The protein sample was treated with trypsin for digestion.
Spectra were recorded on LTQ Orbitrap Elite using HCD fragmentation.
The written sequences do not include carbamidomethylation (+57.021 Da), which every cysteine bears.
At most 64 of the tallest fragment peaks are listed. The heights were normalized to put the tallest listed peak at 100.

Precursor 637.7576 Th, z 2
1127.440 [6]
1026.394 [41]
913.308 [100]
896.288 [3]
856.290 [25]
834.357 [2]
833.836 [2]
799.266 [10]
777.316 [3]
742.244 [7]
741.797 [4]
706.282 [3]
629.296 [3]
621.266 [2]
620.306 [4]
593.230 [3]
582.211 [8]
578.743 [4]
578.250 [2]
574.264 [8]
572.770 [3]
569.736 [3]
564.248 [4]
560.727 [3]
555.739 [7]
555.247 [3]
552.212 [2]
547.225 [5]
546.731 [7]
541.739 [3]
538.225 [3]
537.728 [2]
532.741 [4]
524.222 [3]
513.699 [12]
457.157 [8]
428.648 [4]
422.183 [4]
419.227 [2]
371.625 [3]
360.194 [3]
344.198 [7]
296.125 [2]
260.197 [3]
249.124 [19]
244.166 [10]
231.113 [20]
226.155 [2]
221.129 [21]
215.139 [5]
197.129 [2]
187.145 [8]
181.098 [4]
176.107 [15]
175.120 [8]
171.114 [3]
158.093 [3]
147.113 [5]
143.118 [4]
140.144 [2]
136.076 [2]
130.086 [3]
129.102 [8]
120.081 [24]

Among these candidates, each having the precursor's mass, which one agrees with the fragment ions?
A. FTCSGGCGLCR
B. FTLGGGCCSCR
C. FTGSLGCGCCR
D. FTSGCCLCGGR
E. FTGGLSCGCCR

Candidate B. Matches among the b and y ions: 5 for A, 15 for B, 6 for C, 5 for D and 7 for E.

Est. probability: 99%
Annotated peaks: imm(F) 120.081 | int LG-CO 143.118 | y1-NH3 158.093 | int LG 171.114 | y1 175.120 | int TL-CO 187.145 | int TL-H2O 197.129 | int TL 215.139 | a2 221.129 | b2-H2O 231.113 | b2 249.124 | b3-H2O 344.198 | y5++ 371.625 | b4 419.227 | y3 422.183 | y7++ 428.648 | y8++ 457.157 | y9++ 513.699 | y4 582.211 | y5 742.244 | y6 799.266 | y7 856.290 | y8-NH3 896.288 | y8 913.308 | y9 1026.394 | y10 1127.440